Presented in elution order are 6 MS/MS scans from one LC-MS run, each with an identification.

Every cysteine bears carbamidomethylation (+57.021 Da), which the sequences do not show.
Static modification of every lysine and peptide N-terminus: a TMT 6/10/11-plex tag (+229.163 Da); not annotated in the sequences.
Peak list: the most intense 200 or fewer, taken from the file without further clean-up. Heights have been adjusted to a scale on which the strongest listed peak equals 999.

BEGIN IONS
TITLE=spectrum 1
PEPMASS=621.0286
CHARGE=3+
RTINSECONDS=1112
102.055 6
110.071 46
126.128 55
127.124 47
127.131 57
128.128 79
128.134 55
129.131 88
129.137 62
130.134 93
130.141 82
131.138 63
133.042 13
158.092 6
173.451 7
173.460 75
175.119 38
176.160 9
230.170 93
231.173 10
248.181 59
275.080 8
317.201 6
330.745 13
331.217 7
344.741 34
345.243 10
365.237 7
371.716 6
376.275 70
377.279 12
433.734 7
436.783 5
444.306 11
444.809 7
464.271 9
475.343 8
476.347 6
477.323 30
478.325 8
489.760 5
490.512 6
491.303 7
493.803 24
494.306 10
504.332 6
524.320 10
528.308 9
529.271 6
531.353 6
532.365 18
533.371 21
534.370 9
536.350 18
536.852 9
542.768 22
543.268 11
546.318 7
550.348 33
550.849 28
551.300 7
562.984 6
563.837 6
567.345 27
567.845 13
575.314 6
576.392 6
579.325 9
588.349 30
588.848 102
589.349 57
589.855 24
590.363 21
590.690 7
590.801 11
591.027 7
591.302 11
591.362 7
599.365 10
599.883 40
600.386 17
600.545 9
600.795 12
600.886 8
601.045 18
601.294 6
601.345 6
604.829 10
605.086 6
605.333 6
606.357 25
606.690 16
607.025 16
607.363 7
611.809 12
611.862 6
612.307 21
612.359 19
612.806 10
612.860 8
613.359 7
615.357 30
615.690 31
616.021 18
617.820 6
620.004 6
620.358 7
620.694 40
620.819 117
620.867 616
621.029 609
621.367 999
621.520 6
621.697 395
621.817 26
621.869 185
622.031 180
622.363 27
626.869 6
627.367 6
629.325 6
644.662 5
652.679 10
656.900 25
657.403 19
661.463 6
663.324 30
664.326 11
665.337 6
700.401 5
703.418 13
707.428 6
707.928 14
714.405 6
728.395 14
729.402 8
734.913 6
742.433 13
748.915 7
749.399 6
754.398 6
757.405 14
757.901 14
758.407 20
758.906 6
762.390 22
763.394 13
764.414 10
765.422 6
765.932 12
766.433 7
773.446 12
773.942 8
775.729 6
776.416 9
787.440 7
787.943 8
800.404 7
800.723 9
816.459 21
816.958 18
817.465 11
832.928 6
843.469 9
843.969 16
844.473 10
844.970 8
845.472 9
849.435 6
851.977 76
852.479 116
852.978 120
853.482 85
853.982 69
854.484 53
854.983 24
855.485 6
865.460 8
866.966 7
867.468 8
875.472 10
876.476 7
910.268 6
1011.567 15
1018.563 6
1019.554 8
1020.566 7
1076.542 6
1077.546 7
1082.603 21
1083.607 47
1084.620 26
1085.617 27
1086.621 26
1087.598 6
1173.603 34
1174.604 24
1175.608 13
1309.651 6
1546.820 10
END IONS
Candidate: TKPSNLVNTCIR
Conf.: 0.99
Precursor mass error: -0.9 ppm | Intensity explained: 52% | Cleavages seen: 11 of 11 | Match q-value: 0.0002 | Measured neutral mass: 1860.064 Da | Order not shown by the fragments: none
Peak labels:
mz,ion
126.128,reporter
127.124,reporter
127.131,reporter
128.128,reporter
128.134,reporter
129.131,reporter
129.137,reporter
130.134,reporter
130.141,reporter
131.138,reporter
133.042,Imm-C(cam)
158.092,y1-NH3
175.119,y1
230.170,cleaved tag
231.173,cleaved tag M+1
331.217,b1
344.741,b2++
345.243,b2++ M+1
436.783,b4++
493.803,b5++
494.306,b5++ M+1
550.348,b6++
550.849,b6++ M+1
599.883,b7++
600.386,b7++ M+1
600.886,b7++ M+2
615.357,precursor-NH3+++
615.690,precursor-NH3+++ M+1
616.021,precursor-NH3+++ M+2
621.029,precursor+++
621.367,precursor+++ M+1
621.697,precursor+++ M+2
622.031,precursor+++ M+3
656.900,b8++
657.403,b8++ M+1
663.324,y5
664.326,y5 M+1
707.428,b9++
762.390,y6
763.394,y6 M+1
765.932,y11++
766.433,y11++ M+1
787.440,b10++
787.943,b10++ M+1
875.472,y7
876.476,y7 M+1
1076.542,y9
1077.546,y9 M+1
1173.603,y10
1174.604,y10 M+1
1175.608,y10 M+2

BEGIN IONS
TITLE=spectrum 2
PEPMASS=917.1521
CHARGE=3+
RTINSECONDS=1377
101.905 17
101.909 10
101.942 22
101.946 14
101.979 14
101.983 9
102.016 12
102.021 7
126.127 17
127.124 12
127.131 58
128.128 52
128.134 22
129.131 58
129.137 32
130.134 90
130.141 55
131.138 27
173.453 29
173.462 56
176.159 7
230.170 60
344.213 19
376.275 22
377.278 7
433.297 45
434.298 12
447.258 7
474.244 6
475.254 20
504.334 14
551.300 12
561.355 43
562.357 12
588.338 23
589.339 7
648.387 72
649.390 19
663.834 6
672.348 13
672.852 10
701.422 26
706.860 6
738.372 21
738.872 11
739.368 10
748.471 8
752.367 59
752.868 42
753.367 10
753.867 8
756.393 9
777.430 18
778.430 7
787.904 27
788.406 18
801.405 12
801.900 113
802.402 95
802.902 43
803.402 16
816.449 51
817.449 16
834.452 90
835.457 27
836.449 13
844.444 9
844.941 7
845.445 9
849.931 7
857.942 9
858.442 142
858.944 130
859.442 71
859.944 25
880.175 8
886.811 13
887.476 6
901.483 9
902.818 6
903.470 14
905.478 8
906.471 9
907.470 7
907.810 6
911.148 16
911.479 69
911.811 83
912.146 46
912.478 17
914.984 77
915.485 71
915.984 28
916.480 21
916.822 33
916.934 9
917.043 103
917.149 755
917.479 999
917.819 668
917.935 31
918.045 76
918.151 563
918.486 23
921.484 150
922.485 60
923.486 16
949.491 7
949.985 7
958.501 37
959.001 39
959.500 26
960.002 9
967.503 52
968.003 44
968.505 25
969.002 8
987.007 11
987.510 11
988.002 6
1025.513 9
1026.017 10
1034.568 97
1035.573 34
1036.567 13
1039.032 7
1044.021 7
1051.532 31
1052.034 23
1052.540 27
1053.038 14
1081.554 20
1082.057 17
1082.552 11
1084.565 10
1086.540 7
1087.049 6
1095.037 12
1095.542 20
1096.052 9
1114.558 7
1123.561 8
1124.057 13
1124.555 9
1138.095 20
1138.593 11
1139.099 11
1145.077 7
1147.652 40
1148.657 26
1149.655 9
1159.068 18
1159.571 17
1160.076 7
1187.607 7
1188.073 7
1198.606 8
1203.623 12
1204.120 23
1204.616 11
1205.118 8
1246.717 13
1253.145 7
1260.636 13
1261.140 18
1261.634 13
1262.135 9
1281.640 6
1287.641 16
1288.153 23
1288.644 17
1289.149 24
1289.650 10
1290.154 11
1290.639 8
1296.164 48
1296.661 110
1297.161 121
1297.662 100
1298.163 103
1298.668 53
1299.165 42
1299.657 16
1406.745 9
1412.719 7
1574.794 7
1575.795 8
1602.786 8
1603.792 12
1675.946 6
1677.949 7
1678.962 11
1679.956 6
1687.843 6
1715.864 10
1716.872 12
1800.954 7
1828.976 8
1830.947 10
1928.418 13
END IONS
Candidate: NMIIDRENQCVIISGESGAGK
Conf.: 0.99
Precursor mass error: +1.5 ppm | Intensity explained: 79% | Cleavages seen: 18 of 20 | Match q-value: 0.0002 | Measured neutral mass: 2748.434 Da | Order not shown by the fragments: R6-E7, N8-Q9
Peak labels:
mz,ion
126.127,reporter
127.124,reporter
127.131,reporter
128.128,reporter
128.134,reporter
129.131,reporter
129.137,reporter
130.134,reporter
130.141,reporter
131.138,reporter
230.170,cleaved tag
344.213,b1
376.275,y1
377.278,y1 M+1
433.297,y2
434.298,y2 M+1
447.258,a2
475.254,b2
504.334,y3
551.300,b7++
561.355,y4
562.357,y4 M+1
588.338,b3
589.339,b3 M+1
648.387,y5
649.390,y5 M+1
663.834,b9-NH3++
672.348,b9++
672.852,b9++ M+1
701.422,b4
752.367,b10++
752.868,b10++ M+1
753.367,b10++ M+2
753.867,b10++ M+3
777.430,y6
778.430,y6 M+1
801.900,b11++
802.402,b11++ M+1
802.902,b11++ M+2
803.402,b11++ M+3
816.449,b5
817.449,b5 M+1
834.452,y7
835.457,y7 M+1
849.931,b12-NH3++
858.442,b12++
858.944,b12++ M+1
859.442,b12++ M+2
859.944,b12++ M+3
903.470,y8-H2O
906.471,b13-NH3++
911.148,precursor-H2O+++
911.479,precursor-NH3+++
911.811,precursor-NH3+++ M+1
912.146,precursor-NH3+++ M+2
912.478,precursor-NH3+++ M+3
914.984,b13++
915.485,b13++ M+1
915.984,b13++ M+2
916.480,b13++ M+3
917.149,precursor+++
917.479,precursor+++ M+1
917.819,precursor+++ M+2
918.151,precursor+++ M+3
921.484,y8
922.485,y8 M+1
923.486,y8 M+2
949.491,b14-H2O++
949.985,b14-H2O++ M+1
958.501,b14++
959.001,b14++ M+1
959.500,b14++ M+2
960.002,b14++ M+3
967.503,y16++
968.003,y16++ M+1
968.505,y16++ M+2
969.002,y16++ M+3
987.007,b15++
987.510,b15++ M+1
1034.568,y9
1035.573,y9 M+1
1051.532,b16++
1052.034,b16++ M+1
1052.540,b16++ M+2
1053.038,b16++ M+3
1081.554,y18++
1082.057,y18++ M+1
1082.552,y18++ M+2
1084.565,b7-NH3
1086.540,b17-NH3++
1087.049,b17-NH3++ M+1
1114.558,b18-H2O++
1123.561,b18++
1124.057,b18++ M+1
1124.555,b18++ M+2
1138.095,y19++
1138.593,y19++ M+1
1139.099,y19++ M+2
1147.652,y10
1148.657,y10 M+1
1149.655,y10 M+2
1159.068,b19++
1159.571,b19++ M+1
1160.076,b19++ M+2
1198.606,b8-NH3
1203.623,y20++
1204.120,y20++ M+1
1204.616,y20++ M+2
1205.118,y20++ M+3
1246.717,y11
1406.745,y12
1574.794,a11
1575.795,a11 M+1
1602.786,b11
1603.792,b11 M+1
1715.864,b12
1716.872,b12 M+1
1828.976,b13

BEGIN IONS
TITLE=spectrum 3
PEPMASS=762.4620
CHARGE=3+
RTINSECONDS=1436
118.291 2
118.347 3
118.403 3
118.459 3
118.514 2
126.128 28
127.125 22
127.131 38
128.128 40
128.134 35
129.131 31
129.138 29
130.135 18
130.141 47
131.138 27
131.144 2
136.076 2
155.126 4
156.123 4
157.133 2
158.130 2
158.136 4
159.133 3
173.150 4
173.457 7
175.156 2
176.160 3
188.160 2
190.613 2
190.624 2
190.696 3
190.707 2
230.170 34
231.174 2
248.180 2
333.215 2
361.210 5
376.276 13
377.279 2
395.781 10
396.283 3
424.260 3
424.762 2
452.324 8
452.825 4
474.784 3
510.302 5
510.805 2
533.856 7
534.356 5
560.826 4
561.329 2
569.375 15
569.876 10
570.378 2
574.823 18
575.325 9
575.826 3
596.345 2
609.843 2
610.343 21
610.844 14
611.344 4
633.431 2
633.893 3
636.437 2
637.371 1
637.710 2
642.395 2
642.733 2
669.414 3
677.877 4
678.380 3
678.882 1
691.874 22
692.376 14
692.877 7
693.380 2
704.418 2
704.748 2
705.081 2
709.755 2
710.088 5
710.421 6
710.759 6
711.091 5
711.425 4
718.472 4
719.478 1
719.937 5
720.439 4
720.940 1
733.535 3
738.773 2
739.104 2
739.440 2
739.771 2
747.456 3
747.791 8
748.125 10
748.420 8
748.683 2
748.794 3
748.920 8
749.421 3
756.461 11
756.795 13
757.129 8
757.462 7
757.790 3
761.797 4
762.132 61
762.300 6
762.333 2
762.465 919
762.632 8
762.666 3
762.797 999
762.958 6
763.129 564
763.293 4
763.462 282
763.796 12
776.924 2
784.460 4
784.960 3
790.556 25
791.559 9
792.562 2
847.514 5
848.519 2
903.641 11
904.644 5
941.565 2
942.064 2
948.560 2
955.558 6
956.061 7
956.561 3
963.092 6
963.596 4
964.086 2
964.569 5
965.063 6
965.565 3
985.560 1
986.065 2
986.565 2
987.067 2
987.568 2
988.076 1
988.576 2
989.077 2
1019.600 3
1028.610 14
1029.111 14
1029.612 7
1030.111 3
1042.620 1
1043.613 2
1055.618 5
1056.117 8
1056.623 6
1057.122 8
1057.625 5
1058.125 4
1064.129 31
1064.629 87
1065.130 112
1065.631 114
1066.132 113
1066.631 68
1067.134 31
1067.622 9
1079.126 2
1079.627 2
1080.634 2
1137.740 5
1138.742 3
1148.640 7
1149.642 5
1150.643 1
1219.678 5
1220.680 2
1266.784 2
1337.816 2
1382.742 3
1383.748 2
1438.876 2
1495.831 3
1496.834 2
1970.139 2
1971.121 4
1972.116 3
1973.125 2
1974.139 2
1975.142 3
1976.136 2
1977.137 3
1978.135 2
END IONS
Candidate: MKETAEAYLGKK
Conf.: 0.99
Precursor mass error: +0.2 ppm | Intensity explained: 79% | Cleavages seen: 11 of 11 | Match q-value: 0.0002 | Measured neutral mass: 2284.364 Da | Order not shown by the fragments: none
Peak labels:
mz,ion
126.128,reporter
127.125,reporter
127.131,reporter
128.128,reporter
128.134,reporter
129.131,reporter
129.138,reporter
130.135,reporter
130.141,reporter
131.138,reporter
131.144,reporter
136.076,Imm-Y
230.170,cleaved tag
231.174,cleaved tag M+1
333.215,a1
361.210,b1
376.276,y1
377.279,y1 M+1
395.781,y3++
396.283,y3++ M+1
424.260,b3++
424.762,b3++ M+1
452.324,y4++
452.825,y4++ M+1
474.784,b4++
510.302,b5++
510.805,b5++ M+1
533.856,y5++
534.356,y5++ M+1
569.375,y6++
569.876,y6++ M+1
570.378,y6++ M+2
574.823,b6++
575.325,b6++ M+1
575.826,b6++ M+2
610.343,b7++
610.844,b7++ M+1
611.344,b7++ M+2
633.893,y7++
642.395,y11+++
642.733,y11+++ M+1
669.414,y8++
691.874,b8++
692.376,b8++ M+1
692.877,b8++ M+2
693.380,b8++ M+3
718.472,b2
719.478,b2 M+1
719.937,y9++
720.439,y9++ M+1
720.940,y9++ M+2
733.535,y2
748.420,b9++
748.920,b9++ M+1
749.421,b9++ M+2
756.461,precursor-H2O+++
756.795,precursor-H2O+++ M+1
757.129,precursor-H2O+++ M+2
757.462,precursor-H2O+++ M+3
762.465,precursor+++
762.797,precursor+++ M+1
763.129,precursor+++ M+2
763.462,precursor+++ M+3
776.924,b10++
784.460,y10++
784.960,y10++ M+1
790.556,y3
791.559,y3 M+1
792.562,y3 M+2
847.514,b3
848.519,b3 M+1
903.641,y4
904.644,y4 M+1
948.560,b4
955.558,b11++
956.061,b11++ M+1
956.561,b11++ M+2
963.092,y11++
963.596,y11++ M+1
1019.600,b5
1137.740,y6
1138.742,y6 M+1
1148.640,b6
1149.642,b6 M+1
1150.643,b6 M+2
1219.678,b7
1220.680,b7 M+1
1266.784,y7
1337.816,y8
1382.742,b8
1383.748,b8 M+1
1438.876,y9
1495.831,b9
1496.834,b9 M+1

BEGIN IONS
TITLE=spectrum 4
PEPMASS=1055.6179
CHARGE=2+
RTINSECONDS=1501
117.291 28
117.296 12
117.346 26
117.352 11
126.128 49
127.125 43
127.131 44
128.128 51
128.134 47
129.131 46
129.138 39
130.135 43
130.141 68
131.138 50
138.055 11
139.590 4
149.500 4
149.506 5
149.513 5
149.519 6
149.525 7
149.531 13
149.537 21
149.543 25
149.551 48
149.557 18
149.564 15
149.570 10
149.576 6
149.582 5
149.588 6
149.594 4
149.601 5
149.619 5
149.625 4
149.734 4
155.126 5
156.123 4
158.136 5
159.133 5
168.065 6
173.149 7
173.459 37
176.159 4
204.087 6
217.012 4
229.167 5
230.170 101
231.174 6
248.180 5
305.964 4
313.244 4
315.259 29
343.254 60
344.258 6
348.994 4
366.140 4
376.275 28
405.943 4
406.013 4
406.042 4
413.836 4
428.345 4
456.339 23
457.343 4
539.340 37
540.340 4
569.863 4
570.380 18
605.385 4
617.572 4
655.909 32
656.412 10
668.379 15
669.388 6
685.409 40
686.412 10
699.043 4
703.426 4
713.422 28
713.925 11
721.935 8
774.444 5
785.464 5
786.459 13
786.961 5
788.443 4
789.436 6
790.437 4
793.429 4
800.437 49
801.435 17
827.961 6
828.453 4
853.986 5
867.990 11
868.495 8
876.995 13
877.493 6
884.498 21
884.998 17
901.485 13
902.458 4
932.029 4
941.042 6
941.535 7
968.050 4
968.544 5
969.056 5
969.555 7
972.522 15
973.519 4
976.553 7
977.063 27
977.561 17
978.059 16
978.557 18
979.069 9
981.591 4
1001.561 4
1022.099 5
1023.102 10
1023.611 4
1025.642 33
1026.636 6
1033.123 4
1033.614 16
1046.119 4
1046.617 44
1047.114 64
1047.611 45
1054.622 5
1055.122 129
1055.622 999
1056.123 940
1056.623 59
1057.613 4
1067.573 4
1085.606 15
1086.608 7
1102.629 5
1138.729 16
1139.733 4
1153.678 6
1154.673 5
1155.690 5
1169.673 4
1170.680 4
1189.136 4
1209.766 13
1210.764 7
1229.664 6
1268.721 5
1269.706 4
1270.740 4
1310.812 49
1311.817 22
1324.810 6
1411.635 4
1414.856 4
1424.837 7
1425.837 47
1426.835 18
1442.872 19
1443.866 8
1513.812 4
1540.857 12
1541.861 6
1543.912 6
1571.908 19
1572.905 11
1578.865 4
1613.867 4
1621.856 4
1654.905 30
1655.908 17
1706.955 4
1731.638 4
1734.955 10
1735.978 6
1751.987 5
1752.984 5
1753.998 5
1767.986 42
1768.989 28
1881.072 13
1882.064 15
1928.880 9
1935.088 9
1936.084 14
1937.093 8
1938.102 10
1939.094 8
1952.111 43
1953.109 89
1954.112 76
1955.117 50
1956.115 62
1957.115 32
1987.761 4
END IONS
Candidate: ILNDDTALKEYK
Conf.: 0.99
Precursor mass error: -3.7 ppm | Intensity explained: 73% | Cleavages seen: 11 of 11 | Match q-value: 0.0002 | Measured neutral mass: 2109.221 Da | Order not shown by the fragments: none
Peak labels:
mz,ion
126.128,reporter
127.125,reporter
127.131,reporter
128.128,reporter
128.134,reporter
129.131,reporter
129.138,reporter
130.135,reporter
130.141,reporter
131.138,reporter
230.170,cleaved tag
231.174,cleaved tag M+1
315.259,a1
343.254,b1
344.258,b1 M+1
376.275,y1
428.345,a2
456.339,b2
457.343,b2 M+1
539.340,y2
540.340,y2 M+1
570.380,b3
605.385,y6++
655.909,y7++
656.412,y7++ M+1
668.379,y3
669.388,y3 M+1
685.409,b4
686.412,b4 M+1
713.422,y8++
713.925,y8++ M+1
721.935,b9++
786.459,b10++
786.961,b10++ M+1
800.437,b5
801.435,b5 M+1
827.961,y10++
867.990,b11++
868.495,b11++ M+1
884.498,y11++
884.998,y11++ M+1
901.485,b6
972.522,b7
973.519,b7 M+1
1025.642,y4
1026.636,y4 M+1
1046.617,precursor-H2O++
1047.114,precursor-NH3++
1047.611,precursor-NH3++ M+1
1055.622,precursor++
1056.123,precursor++ M+1
1056.623,precursor++ M+2
1057.613,a8
1085.606,b8
1086.608,b8 M+1
1138.729,y5
1139.733,y5 M+1
1209.766,y6
1210.764,y6 M+1
1310.812,y7
1311.817,y7 M+1
1425.837,y8
1426.835,y8 M+1
1442.872,b9
1443.866,b9 M+1
1540.857,y9
1541.861,y9 M+1
1543.912,a10
1571.908,b10
1572.905,b10 M+1
1654.905,y10
1655.908,y10 M+1
1734.955,b11
1767.986,y11
1768.989,y11 M+1

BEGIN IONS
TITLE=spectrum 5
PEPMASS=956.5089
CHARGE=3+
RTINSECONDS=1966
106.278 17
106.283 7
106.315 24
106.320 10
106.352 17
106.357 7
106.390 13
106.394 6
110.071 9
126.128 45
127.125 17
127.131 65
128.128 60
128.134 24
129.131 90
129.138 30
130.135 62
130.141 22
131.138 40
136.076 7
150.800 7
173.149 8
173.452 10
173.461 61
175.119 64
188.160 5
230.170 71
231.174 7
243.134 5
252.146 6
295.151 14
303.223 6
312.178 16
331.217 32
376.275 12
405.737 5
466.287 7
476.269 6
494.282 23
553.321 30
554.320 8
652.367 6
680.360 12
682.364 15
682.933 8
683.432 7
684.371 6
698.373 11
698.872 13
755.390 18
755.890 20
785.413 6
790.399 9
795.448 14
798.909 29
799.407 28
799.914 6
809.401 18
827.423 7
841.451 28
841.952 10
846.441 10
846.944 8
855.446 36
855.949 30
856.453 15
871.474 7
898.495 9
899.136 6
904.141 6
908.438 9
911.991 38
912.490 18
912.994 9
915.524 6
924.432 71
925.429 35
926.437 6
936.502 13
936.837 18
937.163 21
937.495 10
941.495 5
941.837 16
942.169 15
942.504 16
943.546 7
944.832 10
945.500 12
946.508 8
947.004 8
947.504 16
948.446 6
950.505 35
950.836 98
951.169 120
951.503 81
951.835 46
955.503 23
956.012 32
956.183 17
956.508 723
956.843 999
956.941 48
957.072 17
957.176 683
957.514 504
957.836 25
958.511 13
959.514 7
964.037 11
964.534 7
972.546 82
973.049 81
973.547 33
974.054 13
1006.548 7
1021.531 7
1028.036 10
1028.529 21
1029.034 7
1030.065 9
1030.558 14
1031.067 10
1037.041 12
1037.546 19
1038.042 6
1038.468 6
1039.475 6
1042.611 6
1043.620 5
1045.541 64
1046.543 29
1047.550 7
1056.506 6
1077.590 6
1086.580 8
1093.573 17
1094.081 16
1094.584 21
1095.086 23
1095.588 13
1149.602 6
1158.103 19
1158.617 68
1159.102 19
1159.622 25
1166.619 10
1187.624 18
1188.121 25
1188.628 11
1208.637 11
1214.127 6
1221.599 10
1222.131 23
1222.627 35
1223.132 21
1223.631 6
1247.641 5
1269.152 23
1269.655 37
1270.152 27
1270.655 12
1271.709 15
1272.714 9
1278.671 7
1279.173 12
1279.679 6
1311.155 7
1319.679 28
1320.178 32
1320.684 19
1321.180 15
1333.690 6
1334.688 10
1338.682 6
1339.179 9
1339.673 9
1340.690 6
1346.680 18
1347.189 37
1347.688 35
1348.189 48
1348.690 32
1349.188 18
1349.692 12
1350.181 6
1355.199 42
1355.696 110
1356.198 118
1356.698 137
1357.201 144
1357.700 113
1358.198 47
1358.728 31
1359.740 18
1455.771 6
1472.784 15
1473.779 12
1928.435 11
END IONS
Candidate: TYWEDNKNSLISYLEQIHR
Conf.: 0.99
Precursor mass error: +1.0 ppm | Intensity explained: 77% | Cleavages seen: 17 of 18 | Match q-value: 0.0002 | Measured neutral mass: 2866.505 Da | Order not shown by the fragments: S12-Y13
Peak labels:
mz,ion
110.071,Imm-H
126.128,reporter
127.125,reporter
127.131,reporter
128.128,reporter
128.134,reporter
129.131,reporter
129.138,reporter
130.135,reporter
130.141,reporter
131.138,reporter
136.076,Imm-Y
175.119,y1
230.170,cleaved tag
231.174,cleaved tag M+1
243.134,internal-LE
295.151,y2-NH3
303.223,a1
312.178,y2
331.217,b1
466.287,a2
476.269,b2-H2O
494.282,b2
553.321,y4
554.320,y4 M+1
652.367,a3
680.360,b3
682.364,y5
698.373,b7++
698.872,b7++ M+1
755.390,b8++
755.890,b8++ M+1
790.399,b9-NH3++
795.448,y6
798.909,b9++
799.407,b9++ M+1
799.914,b9++ M+2
809.401,b4
846.441,b10-H2O++
846.944,b10-H2O++ M+1
855.446,b10++
855.949,b10++ M+1
856.453,b10++ M+2
911.991,b11++
912.490,b11++ M+1
912.994,b11++ M+2
915.524,y13++
924.432,b5
925.429,b5 M+1
926.437,b5 M+2
950.505,precursor-H2O+++
950.836,precursor-NH3+++
951.169,precursor-NH3+++ M+1
951.503,precursor-NH3+++ M+2
951.835,precursor-NH3+++ M+3
956.508,precursor+++
956.843,precursor+++ M+1
957.176,precursor+++ M+2
957.514,precursor+++ M+3
964.037,y14-NH3++
964.534,y14-NH3++ M+1
972.546,y14++
973.049,y14++ M+1
973.547,y14++ M+2
974.054,y14++ M+3
1028.036,b13-H2O++
1028.529,b13-H2O++ M+1
1029.034,b13-H2O++ M+2
1030.065,y15++
1030.558,y15++ M+1
1031.067,y15++ M+2
1037.041,b13++
1037.546,b13++ M+1
1038.042,b13++ M+2
1038.468,b6
1039.475,b6 M+1
1045.541,y8
1046.543,y8 M+1
1047.550,y8 M+2
1093.573,b14++
1094.081,b14++ M+1
1094.584,b14++ M+2
1095.086,b14++ M+3
1158.103,b15++
1158.617,y9
1159.622,y9 M+1
1187.624,y17++
1188.121,y17++ M+1
1188.628,y17++ M+2
1222.131,b16++
1222.627,b16++ M+1
1223.132,b16++ M+2
1223.631,b16++ M+3
1269.152,y18++
1269.655,y18++ M+1
1270.152,y18++ M+2
1270.655,y18++ M+3
1271.709,y10
1272.714,y10 M+1
1278.671,b17++
1279.173,b17++ M+1
1279.679,b17++ M+2
1338.682,b18-NH3++
1339.179,b18-NH3++ M+1
1339.673,b18-NH3++ M+2
1347.189,b18++
1347.688,b18++ M+1
1348.189,b18++ M+2
1348.690,b18++ M+3
1358.728,y11
1359.740,y11 M+1
1455.771,y12-NH3
1472.784,y12
1473.779,y12 M+1

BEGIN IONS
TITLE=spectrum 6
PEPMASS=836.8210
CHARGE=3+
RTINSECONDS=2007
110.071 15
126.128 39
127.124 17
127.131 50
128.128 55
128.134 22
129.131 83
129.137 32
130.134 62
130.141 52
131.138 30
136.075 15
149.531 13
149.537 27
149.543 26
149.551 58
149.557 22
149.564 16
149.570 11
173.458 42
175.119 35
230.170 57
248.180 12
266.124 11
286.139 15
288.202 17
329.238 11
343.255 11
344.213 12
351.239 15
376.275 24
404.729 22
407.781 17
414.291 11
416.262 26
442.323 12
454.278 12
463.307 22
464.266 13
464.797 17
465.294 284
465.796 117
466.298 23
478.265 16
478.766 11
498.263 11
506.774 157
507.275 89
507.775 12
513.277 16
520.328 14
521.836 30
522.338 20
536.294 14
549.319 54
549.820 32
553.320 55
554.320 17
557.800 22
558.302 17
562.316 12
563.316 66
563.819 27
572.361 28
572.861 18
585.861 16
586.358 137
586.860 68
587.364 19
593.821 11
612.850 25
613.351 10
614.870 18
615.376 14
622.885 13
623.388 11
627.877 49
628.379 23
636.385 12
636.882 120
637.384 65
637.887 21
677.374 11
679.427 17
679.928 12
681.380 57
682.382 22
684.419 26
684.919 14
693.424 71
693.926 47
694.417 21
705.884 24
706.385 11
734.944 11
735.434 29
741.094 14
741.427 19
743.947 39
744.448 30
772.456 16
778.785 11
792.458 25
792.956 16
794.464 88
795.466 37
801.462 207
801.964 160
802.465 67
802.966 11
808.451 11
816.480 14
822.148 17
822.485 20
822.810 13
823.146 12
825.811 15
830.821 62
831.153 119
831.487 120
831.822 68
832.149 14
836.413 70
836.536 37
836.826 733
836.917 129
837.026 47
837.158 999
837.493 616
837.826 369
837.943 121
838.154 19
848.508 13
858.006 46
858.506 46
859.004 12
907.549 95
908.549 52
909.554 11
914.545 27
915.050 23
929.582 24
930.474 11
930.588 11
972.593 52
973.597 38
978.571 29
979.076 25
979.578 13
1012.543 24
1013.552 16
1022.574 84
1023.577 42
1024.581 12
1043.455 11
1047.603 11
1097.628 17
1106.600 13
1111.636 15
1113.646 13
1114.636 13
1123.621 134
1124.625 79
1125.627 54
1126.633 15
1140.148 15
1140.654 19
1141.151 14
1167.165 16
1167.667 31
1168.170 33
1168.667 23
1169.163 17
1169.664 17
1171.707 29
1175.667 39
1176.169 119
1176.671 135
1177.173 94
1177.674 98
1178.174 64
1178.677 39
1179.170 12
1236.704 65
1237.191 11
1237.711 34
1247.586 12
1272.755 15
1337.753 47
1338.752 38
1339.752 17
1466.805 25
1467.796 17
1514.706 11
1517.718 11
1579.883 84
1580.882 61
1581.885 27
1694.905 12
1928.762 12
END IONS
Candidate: NKLDLETLTDILQHQIR
Conf.: 0.99
Precursor mass error: -2.6 ppm | Intensity explained: 72% | Cleavages seen: 16 of 16 | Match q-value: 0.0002 | Measured neutral mass: 2507.441 Da | Order not shown by the fragments: none
Peak labels:
mz,ion
110.071,Imm-H
126.128,reporter
127.124,reporter
127.131,reporter
128.128,reporter
128.134,reporter
129.131,reporter
129.137,reporter
130.134,reporter
130.141,reporter
131.138,reporter
175.119,y1
230.170,cleaved tag
266.124,internal-QH
288.202,y2
344.213,b1
351.239,b2++
407.781,b3++
416.262,y3
454.278,y7++
465.294,b4++
465.796,b4++ M+1
466.298,b4++ M+2
521.836,b5++
522.338,b5++ M+1
536.294,y4-NH3
553.320,y4
554.320,y4 M+1
562.316,y9++
586.358,b6++
586.860,b6++ M+1
587.364,b6++ M+2
627.877,b7-H2O++
628.379,b7-H2O++ M+1
636.882,b7++
637.384,b7++ M+1
637.887,b7++ M+2
681.380,y5
682.382,y5 M+1
684.419,b8-H2O++
684.919,b8-H2O++ M+1
693.424,b8++
693.926,b8++ M+1
734.944,b9-H2O++
735.434,b9-NH3++
743.947,b9++
744.448,b9++ M+1
792.458,b10-H2O++
792.956,b10-H2O++ M+1
794.464,y6
795.466,y6 M+1
801.462,b10++
801.964,b10++ M+1
802.465,b10++ M+2
802.966,b10++ M+3
830.821,precursor-H2O+++
831.153,precursor-NH3+++
831.487,precursor-NH3+++ M+1
831.822,precursor-NH3+++ M+2
836.826,precursor+++
837.158,precursor+++ M+1
837.493,precursor+++ M+2
837.826,precursor+++ M+3
858.006,b11++
858.506,b11++ M+1
859.004,b11++ M+2
907.549,y7
908.549,y7 M+1
909.554,y7 M+2
914.545,b12++
915.050,b12++ M+1
929.582,b4
930.588,b4 M+1
978.571,b13++
979.076,b13++ M+1
979.578,b13++ M+2
1022.574,y8
1023.577,y8 M+1
1024.581,y8 M+2
1106.600,y9-NH3
1123.621,y9
1124.625,y9 M+1
1125.627,y9 M+2
1126.633,y9 M+3
1167.667,b16++
1168.170,b16++ M+1
1168.667,b16++ M+2
1169.163,b16++ M+3
1171.707,b6
1236.704,y10
1237.711,y10 M+1
1272.755,b7
1337.753,y11
1338.752,y11 M+1
1339.752,y11 M+2
1466.805,y12
1467.796,y12 M+1
1579.883,y13
1580.882,y13 M+1
1581.885,y13 M+2
1694.905,y14

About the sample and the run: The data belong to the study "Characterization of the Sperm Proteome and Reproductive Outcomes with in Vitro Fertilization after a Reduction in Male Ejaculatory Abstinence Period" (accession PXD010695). The biological source of the sample is Homo sapiens. Digestion protease: trypsin. Run on Orbitrap Fusion, fragmented with HCD.